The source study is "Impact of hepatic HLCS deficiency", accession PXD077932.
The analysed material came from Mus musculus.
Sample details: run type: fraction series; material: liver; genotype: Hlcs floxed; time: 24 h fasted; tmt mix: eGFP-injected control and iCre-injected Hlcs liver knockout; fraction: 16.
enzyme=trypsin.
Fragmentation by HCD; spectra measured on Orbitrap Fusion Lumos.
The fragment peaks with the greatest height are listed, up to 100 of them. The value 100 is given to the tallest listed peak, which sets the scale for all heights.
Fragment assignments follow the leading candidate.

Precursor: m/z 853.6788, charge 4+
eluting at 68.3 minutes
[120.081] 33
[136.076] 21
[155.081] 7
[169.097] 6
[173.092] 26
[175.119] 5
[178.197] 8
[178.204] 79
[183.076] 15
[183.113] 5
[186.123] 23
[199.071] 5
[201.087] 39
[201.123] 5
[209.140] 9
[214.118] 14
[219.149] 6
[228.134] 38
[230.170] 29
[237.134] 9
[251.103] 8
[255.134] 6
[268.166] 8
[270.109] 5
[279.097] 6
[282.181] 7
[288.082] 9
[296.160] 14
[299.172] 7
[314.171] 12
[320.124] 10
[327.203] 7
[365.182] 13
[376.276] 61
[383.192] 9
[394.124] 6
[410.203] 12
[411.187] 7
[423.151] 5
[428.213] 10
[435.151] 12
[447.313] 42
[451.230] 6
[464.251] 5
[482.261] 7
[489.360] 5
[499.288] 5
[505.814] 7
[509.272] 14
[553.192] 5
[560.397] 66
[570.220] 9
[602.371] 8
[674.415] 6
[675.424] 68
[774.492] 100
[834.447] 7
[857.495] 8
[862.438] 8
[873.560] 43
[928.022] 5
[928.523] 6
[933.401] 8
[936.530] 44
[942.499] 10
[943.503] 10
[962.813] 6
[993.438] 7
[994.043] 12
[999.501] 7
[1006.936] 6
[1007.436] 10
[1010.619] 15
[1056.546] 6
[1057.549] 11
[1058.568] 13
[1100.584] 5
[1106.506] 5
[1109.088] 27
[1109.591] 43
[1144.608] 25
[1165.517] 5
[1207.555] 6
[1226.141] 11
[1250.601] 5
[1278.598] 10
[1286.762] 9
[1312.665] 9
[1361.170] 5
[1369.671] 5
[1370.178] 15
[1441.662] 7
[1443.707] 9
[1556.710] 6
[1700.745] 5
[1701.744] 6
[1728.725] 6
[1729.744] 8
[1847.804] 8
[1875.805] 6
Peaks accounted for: {"imm(F)": 120.081, "imm(Y)": 136.076, "a2": 173.092, "b2-18": 183.076, "internal NV-28": 186.123, "b2": 201.087, "internal HV-28": 209.140, "internal NV": 214.118, "internal LN": 228.134, "whole tag": 230.170, "internal HV": 237.134, "internal DY-28": 251.103, "internal DY": 279.097, "internal GDD": 288.082, "b3-18": 296.160, "internal ALN": 299.172, "b3": 314.171, "internal FGD": 320.124, "internal LNV": 327.203, "y1": 376.276, "internal DDY": 394.124, "b4-18": 410.203, "b4-17": 411.187, "b4": 428.213, "internal FGDD": 435.151, "y2": 447.313, "internal HVVD": 451.230, "y7^2+": 505.814, "b5-18": 509.272, "y3": 560.397, "y4": 675.424, "y5": 774.492, "y13^2+": 857.495, "y6": 873.560, "y15-17^2+": 928.022, "y15-17^2+ 13C": 928.523, "y15^2+": 936.530, "y16^2+": 994.043, "y7": 1010.619, "y17^2+": 1058.568, "y18-17^2+": 1100.584, "y18^2+": 1109.088, "y18^2+ 13C": 1109.591, "y19^2+": 1144.608, "y20^2+": 1226.141, "y9": 1286.762, "y23-17^2+": 1361.170, "y23^2+": 1369.671, "y23^2+ 13C": 1370.178}
Interpretation: EALNVFGDDYATEDGTGVRDYIHVVDLAK(+229.16) (very strong, 99%)
Modifications: a TMT 6/10/11-plex tag on K29
Chemical formula: C148[13C]4H232N37[15N]O51
Mass error: +0.8 ppm
Intensity explained: 71%
Bond coverage: 19 of 28
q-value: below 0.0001
Protein: UDP-glucose 4-epimerase (Gale, Q8R059)
Organism: Mus musculus
Order not shown by the fragments: E1-A2, V5-F6, G7-D9, G15-T16, G17-D20, Y21-I22